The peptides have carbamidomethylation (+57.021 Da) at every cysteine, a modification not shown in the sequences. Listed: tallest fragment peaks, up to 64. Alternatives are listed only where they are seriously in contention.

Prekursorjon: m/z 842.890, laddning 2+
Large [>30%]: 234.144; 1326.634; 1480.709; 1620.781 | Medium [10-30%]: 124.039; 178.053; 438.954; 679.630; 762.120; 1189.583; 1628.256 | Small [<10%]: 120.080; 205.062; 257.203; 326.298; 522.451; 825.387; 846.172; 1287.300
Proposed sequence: GM(ox)PGHGVEWNEQISK
ID confidence: 90%
Elemental formula: C72H109N21O24S | Theoretical neutral mass: 1683.7675 Da | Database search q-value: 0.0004 | Measured neutral mass: 1683.765 Da | Residues the ladder does not order: G1-M2, P3-G4, G6-I13, S14-K15
Ion assignments: 1480.709 y13; 1326.634 y11; 234.144 y2; 1189.583 y10; 205.062 b2

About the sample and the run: The sample was taken from Flavobacterium johnsoniae. The proteins had been digested by trypsin. Analysis was carried out on Q Exactive Plus. Multiply charged fragments may be listed at their singly charged m/z, since the data were charge-deconvoluted.